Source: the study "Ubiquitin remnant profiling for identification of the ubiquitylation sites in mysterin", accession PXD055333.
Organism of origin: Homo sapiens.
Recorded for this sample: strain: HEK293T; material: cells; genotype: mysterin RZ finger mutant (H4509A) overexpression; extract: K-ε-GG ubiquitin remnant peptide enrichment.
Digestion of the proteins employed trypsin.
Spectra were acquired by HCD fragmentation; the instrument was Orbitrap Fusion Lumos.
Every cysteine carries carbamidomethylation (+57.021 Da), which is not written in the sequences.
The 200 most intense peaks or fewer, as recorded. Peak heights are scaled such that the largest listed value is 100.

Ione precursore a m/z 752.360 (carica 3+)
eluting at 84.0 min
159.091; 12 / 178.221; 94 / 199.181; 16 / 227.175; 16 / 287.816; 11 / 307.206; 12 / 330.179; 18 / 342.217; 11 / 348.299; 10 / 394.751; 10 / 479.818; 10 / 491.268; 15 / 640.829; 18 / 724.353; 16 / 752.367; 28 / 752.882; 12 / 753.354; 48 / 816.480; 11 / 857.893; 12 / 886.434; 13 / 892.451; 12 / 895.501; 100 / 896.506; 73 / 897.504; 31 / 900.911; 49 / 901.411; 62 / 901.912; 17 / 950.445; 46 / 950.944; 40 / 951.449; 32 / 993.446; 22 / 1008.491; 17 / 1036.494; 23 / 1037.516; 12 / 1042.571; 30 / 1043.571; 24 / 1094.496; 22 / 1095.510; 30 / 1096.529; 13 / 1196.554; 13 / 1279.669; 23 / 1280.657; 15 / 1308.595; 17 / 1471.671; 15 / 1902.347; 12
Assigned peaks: y7 at 993.45, y8 +T at 1094.50, y10 +DV at 1308.60, y14++ at 900.91, y15++ +V at 950.45, immonium W at 159.09, y14++ M+1 at 901.41, y14++ M+2 at 901.91, y15++ M+1 at 950.94, y15++ M+2 at 951.45
Plausible peptides:
- [Acetyl]-AK[GG]VSELYDVTWEEMRDK, 90%
Modifications: acetylation on the N-terminus and a diglycine remnant of ubiquitin on K2
Theoretical neutral mass: 2254.0576 Da
Bond coverage: 5 of 16
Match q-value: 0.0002
Source protein: ER membrane protein complex subunit 2 (EMC2, Q15006)
Taxon: Homo sapiens
Measured neutral mass: 2254.058 Da
Order not fixed by the main ion series: A1-K2, S4-Y7, D8-V9, W11-K17